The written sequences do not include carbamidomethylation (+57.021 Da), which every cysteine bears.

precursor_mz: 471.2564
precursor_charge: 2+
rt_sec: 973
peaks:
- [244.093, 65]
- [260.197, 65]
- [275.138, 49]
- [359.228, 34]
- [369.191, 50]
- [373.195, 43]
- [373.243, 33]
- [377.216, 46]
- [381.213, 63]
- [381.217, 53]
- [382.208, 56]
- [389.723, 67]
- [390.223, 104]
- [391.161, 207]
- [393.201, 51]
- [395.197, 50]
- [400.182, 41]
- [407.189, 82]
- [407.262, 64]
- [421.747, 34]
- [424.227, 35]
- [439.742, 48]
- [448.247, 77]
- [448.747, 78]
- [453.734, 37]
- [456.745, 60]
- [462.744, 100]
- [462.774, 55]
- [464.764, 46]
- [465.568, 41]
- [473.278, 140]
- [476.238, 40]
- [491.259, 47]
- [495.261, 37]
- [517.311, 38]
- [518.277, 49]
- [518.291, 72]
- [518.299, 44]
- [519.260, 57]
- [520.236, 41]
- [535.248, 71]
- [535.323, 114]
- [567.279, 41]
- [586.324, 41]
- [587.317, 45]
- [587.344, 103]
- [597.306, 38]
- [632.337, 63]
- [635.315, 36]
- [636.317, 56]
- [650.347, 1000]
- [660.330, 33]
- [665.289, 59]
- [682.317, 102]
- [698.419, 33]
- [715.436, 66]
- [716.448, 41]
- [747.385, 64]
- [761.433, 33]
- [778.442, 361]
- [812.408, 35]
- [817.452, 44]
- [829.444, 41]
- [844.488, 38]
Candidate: YKDQFLK
Match confidence: 99%
Other possibilities: none
Mods: none; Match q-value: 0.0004
Fragment annotation: 244.093 is int DQ, 260.197 is y2, 275.138 is b2-NH3, 381.213 is y6-NH3++, 389.723 is y6++, 391.161 is int DQF, 407.189 is b3, 407.262 is y3, 462.744 is precursor-NH3++, 517.311 is y4-H2O, 518.299 is y4-NH3, 535.248 is b4, 535.323 is y4, 632.337 is y5-H2O, 650.347 is y5, 665.289 is b5-NH3, 682.317 is b5, 778.442 is y6

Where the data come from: The sample originates from Flavobacterium sp. F52. Recorded for this sample: material: whole cells; medium: minimal A medium with glucose. The peptides result from digestion with trypsin. Which instrument? Orbitrap Fusion.